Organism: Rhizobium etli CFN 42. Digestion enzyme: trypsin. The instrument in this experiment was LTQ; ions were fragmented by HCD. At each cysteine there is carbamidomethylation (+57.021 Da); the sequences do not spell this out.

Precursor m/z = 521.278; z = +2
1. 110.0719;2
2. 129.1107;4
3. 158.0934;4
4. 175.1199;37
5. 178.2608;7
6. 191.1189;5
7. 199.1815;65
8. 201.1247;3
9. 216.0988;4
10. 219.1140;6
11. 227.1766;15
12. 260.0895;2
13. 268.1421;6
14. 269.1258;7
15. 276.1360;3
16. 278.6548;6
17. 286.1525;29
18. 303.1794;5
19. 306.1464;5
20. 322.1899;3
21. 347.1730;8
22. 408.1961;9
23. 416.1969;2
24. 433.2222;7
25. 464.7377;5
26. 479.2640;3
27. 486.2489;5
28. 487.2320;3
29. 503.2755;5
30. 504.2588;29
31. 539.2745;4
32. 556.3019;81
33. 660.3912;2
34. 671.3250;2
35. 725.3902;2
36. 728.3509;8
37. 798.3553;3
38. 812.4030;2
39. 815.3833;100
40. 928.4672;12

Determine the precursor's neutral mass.
It comes to 1040.541 Da, via (m/z − 1.00728) × 2.

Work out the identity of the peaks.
{"175.1199": "y1", "322.1899": "y2", "556.3019": "y4", "278.6548": "y4++", "671.3250": "y5", "728.3509": "y6", "815.3833": "y7", "408.1961": "y7++", "928.4672": "y8", "464.7377": "y8++", "227.1766": "b2", "158.0934": "y1-NH3", "539.2745": "y4-NH3", "798.3553": "y7-NH3", "199.1815": "a2", "201.1247": "internal-IS", "260.0895": "internal-SGD", "110.0719": "immonium H"}

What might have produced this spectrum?
1. IISGDPHFR 99%

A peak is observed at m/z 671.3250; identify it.
m/z 671.3250 is due to y5, that is, the last 5 residues (DPHFR), charge 1+.

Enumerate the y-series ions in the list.
y1, y2, y4, y5, y6, y7 and y8.

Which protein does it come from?
Hypothetical conserved protein (RHE_CH01583, Q2K9V1), residues 23 to 31.